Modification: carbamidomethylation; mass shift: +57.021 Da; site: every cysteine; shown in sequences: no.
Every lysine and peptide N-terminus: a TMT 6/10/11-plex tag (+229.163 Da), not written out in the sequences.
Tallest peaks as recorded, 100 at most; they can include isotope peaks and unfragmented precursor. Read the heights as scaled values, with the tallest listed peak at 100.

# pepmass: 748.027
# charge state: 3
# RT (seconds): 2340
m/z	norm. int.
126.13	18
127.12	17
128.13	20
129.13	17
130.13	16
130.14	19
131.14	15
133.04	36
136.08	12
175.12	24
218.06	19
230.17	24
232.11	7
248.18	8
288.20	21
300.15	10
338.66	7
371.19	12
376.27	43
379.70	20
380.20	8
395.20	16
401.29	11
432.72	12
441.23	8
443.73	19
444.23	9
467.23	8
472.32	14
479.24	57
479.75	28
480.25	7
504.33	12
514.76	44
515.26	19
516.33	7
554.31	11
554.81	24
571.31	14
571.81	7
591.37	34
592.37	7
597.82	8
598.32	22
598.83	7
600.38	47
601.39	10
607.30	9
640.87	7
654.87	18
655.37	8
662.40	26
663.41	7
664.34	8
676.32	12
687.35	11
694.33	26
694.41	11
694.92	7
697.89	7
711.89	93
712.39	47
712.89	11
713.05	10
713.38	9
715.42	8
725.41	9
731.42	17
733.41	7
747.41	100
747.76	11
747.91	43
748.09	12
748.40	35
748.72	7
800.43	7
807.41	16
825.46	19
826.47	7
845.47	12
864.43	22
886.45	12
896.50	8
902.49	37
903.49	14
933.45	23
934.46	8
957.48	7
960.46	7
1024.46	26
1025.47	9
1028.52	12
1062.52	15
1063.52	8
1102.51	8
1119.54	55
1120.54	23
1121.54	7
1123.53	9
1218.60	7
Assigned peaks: 175.12 is y1 | 288.20 is y2 | 401.29 is y3 | 472.32 is y4 | 600.38 is y6 | 731.42 is y7 | 845.47 is y8 | 902.49 is y9 | 1062.52 is y10 | 1119.54 is y11 | 1218.60 is y12 | 607.30 is b3 | 694.33 is b4 | 807.41 is b5 | 864.43 is b6 | 1024.46 is b7 | 1123.53 is b8 | 1102.51 is y11-NH3 | 676.32 is b4-H2O | 800.43 is b6-CH4SO | 960.46 is b7-CH4SO | 1121.54 is precursor 2+ | 133.04 is Imm-C(cam) | 230.17 is intact tag | 126.13 is reporter ion | 127.12 is reporter ion | 128.13 is reporter ion | 129.13 is reporter ion | 130.13 is reporter ion | 130.14 is reporter ion | 131.14 is reporter ion | 601.39 is y6 M+1 | 903.49 is y9 M+1 | 1025.47 is b7 M+1 | 1063.52 is y10 M+1 | 1120.54 is y11 M+1
Candidate: M(ox)ETSLGCVGCGNMGAAILR
Certainty: 99%
Chemical formula: C87[13C]4H157N26[15N]O30S4
Monoisotopic mass: 2241.0577 Da
Share of listed intensity explained: 37%
Bond coverage: 15 of 18
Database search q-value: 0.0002
Observed mass: 2241.059 Da
Stretches of unproven order: M1-T3, G14-A15

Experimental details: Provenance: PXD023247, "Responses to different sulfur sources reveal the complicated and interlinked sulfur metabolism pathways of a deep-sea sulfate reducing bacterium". Species: Oceanidesulfovibrio marinus. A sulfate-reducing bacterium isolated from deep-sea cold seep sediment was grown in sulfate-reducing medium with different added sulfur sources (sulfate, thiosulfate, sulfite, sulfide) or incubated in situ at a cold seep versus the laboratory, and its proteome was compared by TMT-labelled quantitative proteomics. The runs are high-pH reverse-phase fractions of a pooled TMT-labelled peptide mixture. Conditions of this sample: run type: fraction series; strain: CS1; material: cells. Cleavage enzyme: trypsin. Run on Q Exactive Plus, fragmented with HCD.